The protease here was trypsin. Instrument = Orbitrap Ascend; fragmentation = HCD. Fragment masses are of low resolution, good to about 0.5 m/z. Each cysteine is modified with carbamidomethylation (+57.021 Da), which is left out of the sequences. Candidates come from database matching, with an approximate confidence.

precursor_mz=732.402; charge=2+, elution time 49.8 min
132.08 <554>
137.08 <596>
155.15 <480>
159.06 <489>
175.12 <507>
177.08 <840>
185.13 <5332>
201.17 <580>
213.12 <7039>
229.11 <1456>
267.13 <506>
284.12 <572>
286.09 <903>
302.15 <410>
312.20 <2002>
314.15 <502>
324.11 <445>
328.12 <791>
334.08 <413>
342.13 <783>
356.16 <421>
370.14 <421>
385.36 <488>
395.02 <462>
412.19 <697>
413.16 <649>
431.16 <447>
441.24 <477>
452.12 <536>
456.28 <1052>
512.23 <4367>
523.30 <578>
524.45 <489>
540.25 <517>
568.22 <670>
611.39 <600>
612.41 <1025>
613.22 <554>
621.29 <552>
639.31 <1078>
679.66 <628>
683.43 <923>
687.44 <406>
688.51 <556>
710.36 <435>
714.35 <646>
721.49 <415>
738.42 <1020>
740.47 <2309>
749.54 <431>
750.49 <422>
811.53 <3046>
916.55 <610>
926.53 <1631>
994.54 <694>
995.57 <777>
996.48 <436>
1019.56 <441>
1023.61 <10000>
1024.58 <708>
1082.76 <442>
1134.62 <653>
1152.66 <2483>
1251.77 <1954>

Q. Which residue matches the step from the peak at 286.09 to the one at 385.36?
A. The residue mass of valine (V) is 99.07, which matches the gap of 99.27.

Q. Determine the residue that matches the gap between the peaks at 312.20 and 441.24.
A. Peak-to-peak difference 129.04; matches glutamate (E), residue mass 129.04.

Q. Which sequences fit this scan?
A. VLVEPDAGAGVAVMK(+8) (99%)

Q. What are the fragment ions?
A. y1-H2O at 137.08, y1 at 155.15, a2 at 185.13, b2 at 213.12, y2 at 286.09, b3 at 312.20, y3 at 385.36, b4 at 441.24, y4 at 456.28, y11++ at 512.23, y6 at 612.41, y7 at 683.43, y8 at 740.47, y9 at 811.53, y10 at 926.53, y11 at 1023.61, y11 M+1 at 1024.58, y12-H2O at 1134.62, y12 at 1152.66, y13 at 1251.77